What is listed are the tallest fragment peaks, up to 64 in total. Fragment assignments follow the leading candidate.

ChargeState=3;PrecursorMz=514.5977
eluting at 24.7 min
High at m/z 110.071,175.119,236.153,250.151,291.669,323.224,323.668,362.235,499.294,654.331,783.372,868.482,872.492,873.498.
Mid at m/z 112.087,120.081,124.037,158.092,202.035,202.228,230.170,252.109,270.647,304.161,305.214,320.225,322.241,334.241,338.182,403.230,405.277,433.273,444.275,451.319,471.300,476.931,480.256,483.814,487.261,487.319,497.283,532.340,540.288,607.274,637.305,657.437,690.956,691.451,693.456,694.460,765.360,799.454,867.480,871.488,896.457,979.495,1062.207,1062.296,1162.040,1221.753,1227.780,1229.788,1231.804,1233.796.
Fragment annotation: {"y1": 175.12, "y2": 304.16, "y3": 403.23, "y4": 540.29, "y4++": 270.65, "y5": 654.33, "y6": 783.37, "y7": 896.46, "b1": 362.24, "b2": 499.29, "b2++": 250.15, "b3++": 323.67, "y1-NH3": 158.09, "y5-NH3": 637.31, "y6-H2O": 765.36, "y8-CH4SO": 979.50, "a1": 334.24, "a2": 471.30, "internal NH": 252.11, "immonium H": 110.07, "immonium R-NH3": 112.09, "cleaved tag": 305.21}
Assignment: [TMTpro]-GHM[Oxidation]LENHVER
Chance of being right: 99%
Next best: none in contention
Modifications: a TMTpro tag on the N-terminus and oxidation on M3
Intensity explained: 47%
Cleavages seen: 9 of 9
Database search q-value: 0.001
Protein match: Inter-alpha-trypsin inhibitor heavy chain H1 (ITIH1, P19827)
Residues: 555-564
Taxon: Homo sapiens
Measured neutral mass: 1540.771 Da

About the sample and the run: The sample was obtained from Homo sapiens. The protease used was trypsin. The spectra come from Orbitrap Exploris 480, and fragmentation was by HCD.